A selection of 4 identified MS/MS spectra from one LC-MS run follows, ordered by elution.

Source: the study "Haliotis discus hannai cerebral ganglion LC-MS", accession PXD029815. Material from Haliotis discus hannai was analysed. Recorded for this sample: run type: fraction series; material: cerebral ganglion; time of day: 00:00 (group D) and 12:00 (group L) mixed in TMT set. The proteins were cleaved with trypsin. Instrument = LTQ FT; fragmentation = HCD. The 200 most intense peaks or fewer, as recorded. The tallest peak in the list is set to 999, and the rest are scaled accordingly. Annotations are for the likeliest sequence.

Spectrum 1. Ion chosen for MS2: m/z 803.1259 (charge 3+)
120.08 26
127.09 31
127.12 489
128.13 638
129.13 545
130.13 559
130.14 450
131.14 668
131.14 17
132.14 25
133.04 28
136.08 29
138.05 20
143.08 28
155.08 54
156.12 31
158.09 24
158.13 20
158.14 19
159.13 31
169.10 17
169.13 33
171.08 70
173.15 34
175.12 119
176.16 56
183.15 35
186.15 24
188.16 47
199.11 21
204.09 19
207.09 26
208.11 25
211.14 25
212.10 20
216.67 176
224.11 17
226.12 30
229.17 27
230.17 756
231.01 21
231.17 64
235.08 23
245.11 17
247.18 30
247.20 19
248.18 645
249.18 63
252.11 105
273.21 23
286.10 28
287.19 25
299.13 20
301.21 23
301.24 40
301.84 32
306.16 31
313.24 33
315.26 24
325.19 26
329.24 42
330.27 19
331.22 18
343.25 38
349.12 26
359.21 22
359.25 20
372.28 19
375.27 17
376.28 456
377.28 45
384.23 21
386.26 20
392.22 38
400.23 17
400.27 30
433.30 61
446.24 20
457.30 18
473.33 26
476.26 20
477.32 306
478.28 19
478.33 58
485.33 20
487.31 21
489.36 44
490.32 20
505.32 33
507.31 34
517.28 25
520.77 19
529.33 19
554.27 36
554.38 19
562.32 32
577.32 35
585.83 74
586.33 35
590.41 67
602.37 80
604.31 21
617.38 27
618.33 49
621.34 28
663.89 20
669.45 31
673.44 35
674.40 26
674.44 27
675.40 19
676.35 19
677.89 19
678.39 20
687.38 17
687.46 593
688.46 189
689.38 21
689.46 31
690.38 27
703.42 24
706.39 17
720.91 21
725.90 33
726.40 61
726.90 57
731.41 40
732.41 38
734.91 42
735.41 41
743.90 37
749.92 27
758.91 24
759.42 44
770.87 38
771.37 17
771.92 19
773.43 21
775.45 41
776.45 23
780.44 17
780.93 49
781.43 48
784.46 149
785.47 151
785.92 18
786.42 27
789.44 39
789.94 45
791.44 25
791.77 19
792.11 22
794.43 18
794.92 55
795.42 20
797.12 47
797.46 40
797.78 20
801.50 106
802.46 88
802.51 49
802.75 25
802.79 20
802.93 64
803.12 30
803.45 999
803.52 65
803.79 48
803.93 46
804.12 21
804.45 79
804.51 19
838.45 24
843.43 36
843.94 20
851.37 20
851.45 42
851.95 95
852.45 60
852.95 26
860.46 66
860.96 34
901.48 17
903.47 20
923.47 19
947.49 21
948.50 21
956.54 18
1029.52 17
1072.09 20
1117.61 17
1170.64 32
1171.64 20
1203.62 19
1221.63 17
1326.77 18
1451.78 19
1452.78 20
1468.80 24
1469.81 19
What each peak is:
376.28: y(1)
477.32: y(2)
590.41: y(3)
687.46: y(4)
801.50: y(5)
1170.64: b(8)
585.83: b(8)^2
621.34: b(9)^2
677.89: b(10)^2
1468.80: b(11)
734.91: b(11)^2
860.46: b(13)^2
359.25: y(1)-NH3
287.19: y(3)-NH3^2
669.45: y(4)-H2O
577.32: b(8)-NH3^2
1451.78: b(11)-NH3
725.90: b(11)-H2O^2
726.40: b(11)-NH3^2
794.43: b(12)-H2O^2
794.92: b(12)-NH3^2
851.45: b(13)-H2O^2
851.95: b(13)-NH3^2
797.12: prec-NH3^3
802.79: prec^3
325.19: int. NPI
120.08: F immonium
230.17: whole tag
127.12: reporter ion
128.13: reporter ion
129.13: reporter ion
130.13: reporter ion
130.14: reporter ion
131.14: reporter ion
131.14: reporter ion
132.14: reporter ion isotope
231.17: whole tag isotope
377.28: y(1) isotope
478.33: y(2) isotope
586.33: b(8)^2 isotope
678.39: b(10)^2 isotope
688.46: y(4) isotope
689.46: y(4) 2nd isotope
726.90: b(11)-NH3^2 isotope
735.41: b(11)^2 isotope
795.42: b(12)-NH3^2 isotope
797.46: prec-NH3^3 isotope
797.78: prec-NH3^3 2nd isotope
802.51: y(5) isotope
803.12: prec^3 isotope
852.45: b(13)-NH3^2 isotope
852.95: b(13)-NH3^2 2nd isotope
860.96: b(13)^2 isotope
1171.64: b(8) isotope
1452.78: b(11)-NH3 isotope
1469.81: b(11) isotope
Hits:
  [+229.1629]-QPLRPFSDAINHNPITK[+229.1629] isolated at M+1, 99%
Chemical formula: C103[13C]8H178N28[15N]2O29
Bond coverage: 9 of 16
From protein: Hemocyanin type 2 (A0A7R6MNQ8)
Precursor neutral mass: 2406.356 Da (M+1 peak)

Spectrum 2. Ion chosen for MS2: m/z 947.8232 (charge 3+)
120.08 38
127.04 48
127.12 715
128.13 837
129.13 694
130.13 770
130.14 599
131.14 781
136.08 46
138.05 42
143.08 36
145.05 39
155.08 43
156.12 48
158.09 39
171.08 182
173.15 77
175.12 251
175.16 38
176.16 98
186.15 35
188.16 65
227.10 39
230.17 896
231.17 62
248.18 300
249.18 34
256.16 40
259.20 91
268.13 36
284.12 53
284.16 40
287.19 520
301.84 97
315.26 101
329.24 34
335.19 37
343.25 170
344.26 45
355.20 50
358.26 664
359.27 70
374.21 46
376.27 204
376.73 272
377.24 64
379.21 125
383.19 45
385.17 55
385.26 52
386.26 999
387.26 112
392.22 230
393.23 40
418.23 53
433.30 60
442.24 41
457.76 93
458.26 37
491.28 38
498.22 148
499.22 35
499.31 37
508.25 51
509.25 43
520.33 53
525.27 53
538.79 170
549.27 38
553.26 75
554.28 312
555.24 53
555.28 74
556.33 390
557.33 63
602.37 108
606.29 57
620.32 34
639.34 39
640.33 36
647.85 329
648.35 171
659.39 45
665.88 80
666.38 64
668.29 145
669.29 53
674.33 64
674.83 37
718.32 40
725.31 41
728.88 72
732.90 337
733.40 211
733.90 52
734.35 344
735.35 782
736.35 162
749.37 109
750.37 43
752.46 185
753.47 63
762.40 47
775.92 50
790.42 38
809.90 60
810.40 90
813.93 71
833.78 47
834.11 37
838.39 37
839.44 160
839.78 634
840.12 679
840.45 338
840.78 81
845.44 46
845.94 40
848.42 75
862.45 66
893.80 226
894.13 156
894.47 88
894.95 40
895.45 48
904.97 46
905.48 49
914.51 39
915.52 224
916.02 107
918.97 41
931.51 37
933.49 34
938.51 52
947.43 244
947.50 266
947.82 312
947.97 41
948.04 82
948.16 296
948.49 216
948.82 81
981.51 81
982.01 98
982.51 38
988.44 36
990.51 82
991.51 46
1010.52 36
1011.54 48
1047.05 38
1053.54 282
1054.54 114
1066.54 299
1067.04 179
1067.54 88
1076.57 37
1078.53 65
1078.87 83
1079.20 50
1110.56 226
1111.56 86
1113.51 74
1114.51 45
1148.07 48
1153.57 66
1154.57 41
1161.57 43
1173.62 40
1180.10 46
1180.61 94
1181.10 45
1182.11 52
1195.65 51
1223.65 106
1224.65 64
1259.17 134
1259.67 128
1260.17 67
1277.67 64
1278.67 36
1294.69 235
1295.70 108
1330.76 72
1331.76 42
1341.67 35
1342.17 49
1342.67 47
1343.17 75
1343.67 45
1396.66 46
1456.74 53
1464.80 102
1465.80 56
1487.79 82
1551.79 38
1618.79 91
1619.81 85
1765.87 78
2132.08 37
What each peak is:
376.27: y(1)
602.37: y(3)
762.40: y(4)
1330.76: y(7)
665.88: y(7)^2
775.92: y(9)^2
287.19: b(1)
491.28: b(3)
620.32: b(4)
749.37: b(5)
862.45: b(6)
933.49: b(7)
990.51: b(8)
1153.57: b(9)
674.33: b(11)^2
358.26: y(1)-H2O
981.51: y(13)-NH3^2
259.20: a(1)
120.08: F immonium
136.08: Y immonium
230.17: whole tag
127.12: reporter ion
128.13: reporter ion
129.13: reporter ion
130.13: reporter ion
130.14: reporter ion
131.14: reporter ion
231.17: whole tag isotope
359.27: y(1)-H2O isotope
666.38: y(7)^2 isotope
674.83: b(11)^2 isotope
750.37: b(5) isotope
982.01: y(13)-NH3^2 isotope
982.51: y(13)-NH3^2 2nd isotope
991.51: b(8) isotope
1154.57: b(9) isotope
Hits:
  [+229.1629]-GGFEEIAGYHGYPNK[+229.1629]C[+57.0215]PEK[+229.1629] isolated at M+1, 90%
Chemical formula: C120[13C]12H197N28[15N]3O36S
Bond coverage: 14 of 18
From protein: Hemocyanin type 1 (A0A7R6RYX0)
Precursor neutral mass: 2840.448 Da (M+1 peak)

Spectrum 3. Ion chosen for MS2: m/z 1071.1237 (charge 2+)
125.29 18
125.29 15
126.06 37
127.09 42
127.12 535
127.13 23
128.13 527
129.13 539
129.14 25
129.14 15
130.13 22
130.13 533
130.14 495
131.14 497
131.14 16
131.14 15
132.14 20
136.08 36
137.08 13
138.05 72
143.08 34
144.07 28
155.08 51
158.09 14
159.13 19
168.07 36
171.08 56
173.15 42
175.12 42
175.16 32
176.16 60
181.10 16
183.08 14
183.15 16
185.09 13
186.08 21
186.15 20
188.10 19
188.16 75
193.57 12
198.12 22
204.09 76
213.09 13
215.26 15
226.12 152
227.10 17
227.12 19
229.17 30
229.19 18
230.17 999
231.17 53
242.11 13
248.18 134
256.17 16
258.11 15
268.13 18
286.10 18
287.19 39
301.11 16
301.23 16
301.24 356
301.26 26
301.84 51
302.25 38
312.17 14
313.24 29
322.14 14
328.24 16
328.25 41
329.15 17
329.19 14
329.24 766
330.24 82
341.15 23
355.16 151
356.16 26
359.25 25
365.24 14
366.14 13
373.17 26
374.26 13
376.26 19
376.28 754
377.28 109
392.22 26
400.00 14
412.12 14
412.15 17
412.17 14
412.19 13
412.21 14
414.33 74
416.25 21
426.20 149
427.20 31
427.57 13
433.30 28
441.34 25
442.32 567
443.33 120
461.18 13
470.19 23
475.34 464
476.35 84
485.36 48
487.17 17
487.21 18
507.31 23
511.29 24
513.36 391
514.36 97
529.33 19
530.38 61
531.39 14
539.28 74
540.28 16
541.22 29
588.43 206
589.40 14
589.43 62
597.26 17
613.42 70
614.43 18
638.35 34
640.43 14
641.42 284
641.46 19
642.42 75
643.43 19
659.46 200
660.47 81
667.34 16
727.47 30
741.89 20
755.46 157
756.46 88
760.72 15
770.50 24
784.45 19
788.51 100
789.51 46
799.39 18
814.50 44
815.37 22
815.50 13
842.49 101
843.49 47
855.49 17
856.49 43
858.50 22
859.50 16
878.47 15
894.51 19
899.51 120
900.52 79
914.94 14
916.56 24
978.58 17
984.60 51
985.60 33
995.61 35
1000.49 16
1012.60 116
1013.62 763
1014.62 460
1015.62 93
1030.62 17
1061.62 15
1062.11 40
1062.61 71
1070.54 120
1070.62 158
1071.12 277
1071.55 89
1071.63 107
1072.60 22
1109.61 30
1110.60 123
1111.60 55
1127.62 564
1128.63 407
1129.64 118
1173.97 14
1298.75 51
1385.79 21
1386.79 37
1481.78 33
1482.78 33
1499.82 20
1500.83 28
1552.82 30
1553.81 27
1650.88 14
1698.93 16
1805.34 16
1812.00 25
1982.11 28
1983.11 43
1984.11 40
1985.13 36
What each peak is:
376.28: y(1)
475.34: y(2)
588.43: y(3)
659.46: y(4)
788.51: y(5)
916.56: y(6)
1013.62: y(7)
1298.75: y(10)
1385.79: y(11)
1499.82: y(12)
1698.93: y(14)
1812.00: y(15)
329.24: b(1)
442.32: b(2)
513.36: b(3)
641.42: b(4)
755.46: b(5)
842.49: b(6)
899.51: b(7)
1012.60: b(8)
1127.62: b(9)
1481.78: b(12)
1552.82: b(13)
359.25: y(1)-NH3
641.46: y(4)-H2O
770.50: y(5)-H2O
995.61: y(7)-H2O
1109.61: b(9)-H2O
1110.60: b(9)-NH3
301.24: a(1)
414.33: a(2)
485.36: a(3)
613.42: a(4)
727.47: a(5)
814.50: a(6)
984.60: a(8)
1061.62: prec-H2O^2
1062.11: prec-NH3^2
1070.62: prec^2
185.09: int. DP-CO
198.12: int. PQ-CO
213.09: int. DP
226.12: int. PQ
258.11: int. QE
329.15: int. QEA
341.15: int. DPQ
355.16: int. PQE
373.17: int. SGLD
426.20: int. PQEA
470.19: int. DPQE
539.28: int. PQEAI
638.35: int. PQEAIV
230.17: whole tag
127.12: reporter ion
127.13: reporter ion
128.13: reporter ion
129.13: reporter ion
129.14: reporter ion
129.14: reporter ion
130.13: reporter ion
130.13: reporter ion
130.14: reporter ion
131.14: reporter ion
131.14: reporter ion
131.14: reporter ion
132.14: reporter ion isotope
227.12: int. PQ isotope
231.17: whole tag isotope
302.25: a(1) isotope
330.24: b(1) isotope
356.16: int. PQE isotope
377.28: y(1) isotope
427.20: int. PQEA isotope
443.33: b(2) isotope
476.35: y(2) isotope
514.36: b(3) isotope
540.28: int. PQEAI isotope
589.43: y(3) isotope
614.43: a(4) isotope
642.42: b(4) isotope
643.43: b(4) 2nd isotope
660.47: y(4) isotope
756.46: b(5) isotope
789.51: y(5) isotope
815.50: a(6) isotope
843.49: b(6) isotope
900.52: b(7) isotope
985.60: a(8) isotope
1014.62: y(7) isotope
1015.62: y(7) 2nd isotope
1062.61: prec-NH3^2 isotope
1071.12: prec^2 isotope
1071.63: prec^2 2nd isotope
1111.60: b(9)-NH3 isotope
1128.63: b(9) isotope
1129.64: b(9) 2nd isotope
1386.79: y(11) isotope
1482.78: b(12) isotope
1500.83: y(12) isotope
1553.81: b(13) isotope
Hits:
  [+229.1629]-VLAQNSGLDPQEAIVK[+229.1629] isolated at M+1, 99%
Chemical formula: C89[13C]8H164N22[15N]2O29
Bond coverage: 15 of 15
From protein: Chaperonin containing T-complex polypeptide subunit zeta (H9AWU2)
Precursor neutral mass: 2140.233 Da (M+1 peak)

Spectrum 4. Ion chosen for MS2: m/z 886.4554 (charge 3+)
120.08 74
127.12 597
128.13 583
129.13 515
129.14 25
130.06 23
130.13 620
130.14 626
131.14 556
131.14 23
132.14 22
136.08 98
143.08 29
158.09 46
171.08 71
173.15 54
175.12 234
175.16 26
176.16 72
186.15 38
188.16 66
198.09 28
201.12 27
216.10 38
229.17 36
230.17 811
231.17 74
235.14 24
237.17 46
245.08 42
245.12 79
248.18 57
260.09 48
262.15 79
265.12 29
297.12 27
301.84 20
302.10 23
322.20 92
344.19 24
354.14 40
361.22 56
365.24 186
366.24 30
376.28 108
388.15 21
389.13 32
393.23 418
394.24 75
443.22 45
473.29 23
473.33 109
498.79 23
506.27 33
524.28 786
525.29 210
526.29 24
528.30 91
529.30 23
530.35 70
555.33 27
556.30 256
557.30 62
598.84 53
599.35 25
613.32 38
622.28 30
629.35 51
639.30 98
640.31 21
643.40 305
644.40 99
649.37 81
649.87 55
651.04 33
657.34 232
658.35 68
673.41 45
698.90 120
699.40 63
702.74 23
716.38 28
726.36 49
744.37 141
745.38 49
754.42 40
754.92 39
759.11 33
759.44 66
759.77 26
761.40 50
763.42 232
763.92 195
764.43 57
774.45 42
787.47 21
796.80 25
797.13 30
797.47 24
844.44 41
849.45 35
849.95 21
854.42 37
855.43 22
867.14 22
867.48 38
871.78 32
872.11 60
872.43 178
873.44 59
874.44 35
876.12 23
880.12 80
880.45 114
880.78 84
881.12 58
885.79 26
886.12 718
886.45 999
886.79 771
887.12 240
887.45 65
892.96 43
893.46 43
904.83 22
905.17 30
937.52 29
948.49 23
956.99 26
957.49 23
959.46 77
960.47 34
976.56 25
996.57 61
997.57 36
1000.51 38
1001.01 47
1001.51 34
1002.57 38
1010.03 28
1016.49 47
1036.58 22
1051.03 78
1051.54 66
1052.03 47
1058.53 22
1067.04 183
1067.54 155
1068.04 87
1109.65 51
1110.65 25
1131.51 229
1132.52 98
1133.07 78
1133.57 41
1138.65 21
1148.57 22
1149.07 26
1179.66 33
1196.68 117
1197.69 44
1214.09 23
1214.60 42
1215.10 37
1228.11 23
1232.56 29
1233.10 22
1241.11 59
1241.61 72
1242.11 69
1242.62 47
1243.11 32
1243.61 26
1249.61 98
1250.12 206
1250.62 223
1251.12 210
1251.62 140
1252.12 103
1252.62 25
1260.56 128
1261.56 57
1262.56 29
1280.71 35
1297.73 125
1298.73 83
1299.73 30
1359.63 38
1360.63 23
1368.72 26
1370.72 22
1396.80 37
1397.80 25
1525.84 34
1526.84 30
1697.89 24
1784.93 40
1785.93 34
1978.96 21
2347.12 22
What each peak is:
175.12: y(1)
262.15: y(2)
361.22: y(3)
524.28: y(4)
639.30: y(5)
996.57: y(6)
498.79: y(6)^2
1109.65: y(7)
555.33: y(7)^2
1196.68: y(8)
598.84: y(8)^2
1297.73: y(9)
649.37: y(9)^2
1396.80: y(10)
698.90: y(10)^2
1525.84: y(11)
763.42: y(11)^2
1697.89: y(13)
849.45: y(13)^2
1784.93: y(14)
892.96: y(14)^2
956.99: y(15)^2
1000.51: y(16)^2
1051.03: y(17)^2
393.23: b(1)
556.30: b(2)
657.34: b(3)
744.37: b(4)
872.43: b(5)
959.46: b(6)
1016.49: b(7)
1131.51: b(8)
1260.56: b(9)
1359.63: b(10)
1067.04: b(15)^2
1148.57: b(16)^2
158.09: y(1)-NH3
245.12: y(2)-NH3
344.19: y(3)-NH3
506.27: y(4)-H2O
622.28: y(5)-NH3
1179.66: y(8)-NH3
1280.71: y(9)-NH3
754.42: y(11)-H2O^2
948.49: y(15)-NH3^2
726.36: b(4)-H2O
854.42: b(5)-H2O
1058.53: b(15)-NH3^2
1233.10: b(18)-NH3^2
365.24: a(1)
528.30: a(2)
629.35: a(3)
716.38: a(4)
844.44: a(5)
1232.56: a(9)
880.12: prec-H2O^3
886.12: prec^3
198.09: int. SQ-H2O
201.12: int. VT
216.10: int. SQ
245.08: int. DE
260.09: int. SGD
265.12: int. YT
302.10: int. GDE
388.15: int. QSGD
389.13: int. SGDE
473.29: int. K[+229.1629]D
673.41: int. SLK[+229.1629]D
136.08: Y immonium
230.17: whole tag
127.12: reporter ion
128.13: reporter ion
129.13: reporter ion
129.14: reporter ion
130.13: reporter ion
130.14: reporter ion
131.14: reporter ion
131.14: reporter ion
132.14: reporter ion isotope
231.17: whole tag isotope
366.24: a(1) isotope
394.24: b(1) isotope
525.29: y(4) isotope
526.29: y(4) 2nd isotope
529.30: a(2) isotope
557.30: b(2) isotope
599.35: y(8)^2 isotope
640.31: y(5) isotope
649.87: y(9)^2 isotope
658.35: b(3) isotope
699.40: y(10)^2 isotope
745.38: b(4) isotope
754.92: y(11)-H2O^2 isotope
763.92: y(11)^2 isotope
764.43: y(11)^2 2nd isotope
849.95: y(13)^2 isotope
855.43: b(5)-H2O isotope
873.44: b(5) isotope
874.44: b(5) 2nd isotope
880.45: prec-H2O^3 isotope
880.78: prec-H2O^3 2nd isotope
881.12: prec-H2O^3 3rd isotope
886.45: prec^3 isotope
886.79: prec^3 2nd isotope
887.12: prec^3 3rd isotope
893.46: y(14)^2 isotope
957.49: y(15)^2 isotope
960.47: b(6) isotope
997.57: y(6) isotope
1001.01: y(16)^2 isotope
1001.51: y(16)^2 2nd isotope
1051.54: y(17)^2 isotope
1052.03: y(17)^2 2nd isotope
1067.54: b(15)^2 isotope
1068.04: b(15)^2 2nd isotope
1110.65: y(7) isotope
1132.52: b(8) isotope
1149.07: b(16)^2 isotope
1197.69: y(8) isotope
1261.56: b(9) isotope
1262.56: b(9) 2nd isotope
1298.73: y(9) isotope
1299.73: y(9) 2nd isotope
1360.63: b(10) isotope
1397.80: y(10) isotope
1526.84: y(11) isotope
1785.93: y(14) isotope
Hits:
  [+229.1629]-YYTSQSGDEVTSLK[+229.1629]DYVSR isolated at M+1, 99%
Chemical formula: C111[13C]8H184N26[15N]2O40
Bond coverage: 18 of 18
From protein: Heat shock protein 90 (D0V3X9)
Precursor neutral mass: 2656.344 Da (M+1 peak)